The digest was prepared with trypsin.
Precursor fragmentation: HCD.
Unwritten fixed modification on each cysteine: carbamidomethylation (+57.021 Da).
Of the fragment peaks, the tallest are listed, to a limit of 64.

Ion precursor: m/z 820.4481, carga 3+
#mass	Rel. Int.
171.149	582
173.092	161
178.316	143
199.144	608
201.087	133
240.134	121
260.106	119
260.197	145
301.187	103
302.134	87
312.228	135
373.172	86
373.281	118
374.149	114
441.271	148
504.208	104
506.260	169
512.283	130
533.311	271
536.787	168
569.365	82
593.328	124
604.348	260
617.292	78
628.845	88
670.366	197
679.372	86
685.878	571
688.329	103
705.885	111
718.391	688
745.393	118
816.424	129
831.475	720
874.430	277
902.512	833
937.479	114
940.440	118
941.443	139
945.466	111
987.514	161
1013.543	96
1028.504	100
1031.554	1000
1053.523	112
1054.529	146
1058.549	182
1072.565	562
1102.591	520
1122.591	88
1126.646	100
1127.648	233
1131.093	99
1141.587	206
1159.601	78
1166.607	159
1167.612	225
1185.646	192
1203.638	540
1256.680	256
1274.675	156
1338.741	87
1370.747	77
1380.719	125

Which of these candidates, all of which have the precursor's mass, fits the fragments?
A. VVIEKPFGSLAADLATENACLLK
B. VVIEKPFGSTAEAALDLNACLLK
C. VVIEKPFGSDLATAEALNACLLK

The answer is C.

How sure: almost certain, 99%
Explained peaks:
260.20	y2 +LK
373.28	y3 +L
533.31	y4 +C
604.35	y5 +A
718.39	y6 +N
831.48	y7 +L
902.51	y8 +A
1031.55	y9 +E
1102.59	y10 +A
1203.64	y11 +T
1274.68	y12 +A
1131.09	y21²⁺
199.14	b2 +VV
312.23	b3 +I
441.27	b4 +E
569.37	b5 +K
1072.57	b10
536.79	b10²⁺
1185.65	b11 +L
593.33	b11²⁺
1256.68	b12 +A
628.85	b12²⁺
679.37	b13²⁺ +T
1013.54	y9-H2O
937.48	y18-NH3²⁺
1122.59	y21-NH3²⁺
670.37	b13-H2O²⁺
705.89	b14-H2O²⁺
171.15	a2
173.09	int. AT
201.09	int. AE
302.13	int. TAE
373.17	int. GSDL
504.21	int. PFGSD
617.29	int. PFGSDL